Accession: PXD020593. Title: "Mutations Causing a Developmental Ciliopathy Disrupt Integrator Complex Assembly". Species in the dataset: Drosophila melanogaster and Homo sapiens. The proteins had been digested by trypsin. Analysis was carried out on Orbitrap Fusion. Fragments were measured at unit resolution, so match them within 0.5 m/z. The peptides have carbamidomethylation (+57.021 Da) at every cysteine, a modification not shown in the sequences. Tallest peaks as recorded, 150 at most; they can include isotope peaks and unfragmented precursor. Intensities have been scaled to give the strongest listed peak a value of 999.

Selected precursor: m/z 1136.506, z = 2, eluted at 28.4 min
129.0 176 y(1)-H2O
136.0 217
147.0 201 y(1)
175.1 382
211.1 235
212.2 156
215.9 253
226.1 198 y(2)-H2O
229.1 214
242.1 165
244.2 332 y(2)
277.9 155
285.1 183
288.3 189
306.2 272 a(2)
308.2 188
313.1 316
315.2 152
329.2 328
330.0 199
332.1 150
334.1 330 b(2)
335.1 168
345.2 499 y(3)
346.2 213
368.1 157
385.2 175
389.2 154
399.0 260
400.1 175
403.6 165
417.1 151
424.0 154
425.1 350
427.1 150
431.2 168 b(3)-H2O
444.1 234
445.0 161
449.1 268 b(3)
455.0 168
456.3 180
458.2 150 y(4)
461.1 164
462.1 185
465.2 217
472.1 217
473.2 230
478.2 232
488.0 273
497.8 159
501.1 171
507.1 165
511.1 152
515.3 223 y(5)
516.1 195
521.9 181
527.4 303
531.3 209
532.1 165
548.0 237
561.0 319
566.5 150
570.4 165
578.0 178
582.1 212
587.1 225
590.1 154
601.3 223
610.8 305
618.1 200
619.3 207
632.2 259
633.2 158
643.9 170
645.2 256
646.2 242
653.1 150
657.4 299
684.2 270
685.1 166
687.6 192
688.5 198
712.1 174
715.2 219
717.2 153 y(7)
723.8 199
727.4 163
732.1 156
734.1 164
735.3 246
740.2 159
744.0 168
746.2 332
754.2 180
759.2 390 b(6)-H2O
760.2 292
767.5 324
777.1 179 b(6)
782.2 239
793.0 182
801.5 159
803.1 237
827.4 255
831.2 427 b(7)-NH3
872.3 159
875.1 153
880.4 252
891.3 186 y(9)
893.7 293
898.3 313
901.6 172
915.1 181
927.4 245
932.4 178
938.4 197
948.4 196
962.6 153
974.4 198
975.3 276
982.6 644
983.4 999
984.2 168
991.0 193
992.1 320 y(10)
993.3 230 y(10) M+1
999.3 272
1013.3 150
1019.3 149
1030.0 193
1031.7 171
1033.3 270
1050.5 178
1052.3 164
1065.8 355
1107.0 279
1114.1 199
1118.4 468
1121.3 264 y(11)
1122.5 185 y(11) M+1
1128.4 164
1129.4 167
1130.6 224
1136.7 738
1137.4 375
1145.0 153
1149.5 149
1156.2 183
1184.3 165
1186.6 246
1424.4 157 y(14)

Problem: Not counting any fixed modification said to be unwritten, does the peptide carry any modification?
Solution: No modification to report.

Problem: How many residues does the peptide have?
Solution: Residues: 21.

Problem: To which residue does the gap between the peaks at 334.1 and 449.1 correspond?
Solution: The gap equals 115.0 and corresponds to aspartate (D), which has a residue mass of 115.0.

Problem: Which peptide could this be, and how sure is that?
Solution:
  FWDNTLAGMDETSSDSGLTPK: high

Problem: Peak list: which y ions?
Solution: y1, y2, y3, y4, y5, y7, y9, y10, y11 and y14.

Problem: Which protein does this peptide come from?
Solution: LD08056p (sip2, Q7KTL5, Drosophila melanogaster), residues 179 to 199; number of other genes with the same peptide: 2.

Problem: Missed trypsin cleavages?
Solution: Missed cleavages: none.

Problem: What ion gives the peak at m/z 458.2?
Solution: That peak, m/z 458.2, is y(4): the last 4 residues (LTPK), charge 1+.